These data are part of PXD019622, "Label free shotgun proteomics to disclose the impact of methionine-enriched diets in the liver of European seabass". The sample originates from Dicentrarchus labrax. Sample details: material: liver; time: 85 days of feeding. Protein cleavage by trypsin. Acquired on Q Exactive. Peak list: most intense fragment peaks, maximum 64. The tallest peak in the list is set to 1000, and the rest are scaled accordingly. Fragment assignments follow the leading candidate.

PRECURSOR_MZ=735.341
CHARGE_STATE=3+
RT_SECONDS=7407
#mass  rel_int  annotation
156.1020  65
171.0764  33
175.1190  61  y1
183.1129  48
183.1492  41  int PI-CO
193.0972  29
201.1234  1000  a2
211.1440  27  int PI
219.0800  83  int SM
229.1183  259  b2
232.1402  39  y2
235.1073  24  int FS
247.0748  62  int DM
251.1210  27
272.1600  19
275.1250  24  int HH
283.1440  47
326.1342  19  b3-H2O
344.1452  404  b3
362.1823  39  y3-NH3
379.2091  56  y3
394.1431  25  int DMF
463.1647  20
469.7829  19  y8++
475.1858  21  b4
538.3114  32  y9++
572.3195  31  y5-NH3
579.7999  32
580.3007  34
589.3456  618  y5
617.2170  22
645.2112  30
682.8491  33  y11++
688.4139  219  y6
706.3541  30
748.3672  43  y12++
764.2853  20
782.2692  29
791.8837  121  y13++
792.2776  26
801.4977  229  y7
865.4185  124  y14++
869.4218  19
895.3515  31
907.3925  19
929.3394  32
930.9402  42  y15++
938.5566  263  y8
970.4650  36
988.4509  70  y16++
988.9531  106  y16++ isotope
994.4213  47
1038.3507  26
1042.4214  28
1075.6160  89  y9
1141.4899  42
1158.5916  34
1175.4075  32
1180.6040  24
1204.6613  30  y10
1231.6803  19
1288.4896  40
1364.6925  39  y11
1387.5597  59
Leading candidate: DIDMFSMC[+57.0215]EHHLVPIFGR
P(correct): 0.99
Alternatives: nothing close
PTMs: carbamidomethylation on C8
Monoisotopic mass: 2203.0013 Da
Share of listed intensity explained: 81%
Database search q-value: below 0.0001
Species: Dicentrarchus labrax
Order taken from the database: D1-I2, P14-I15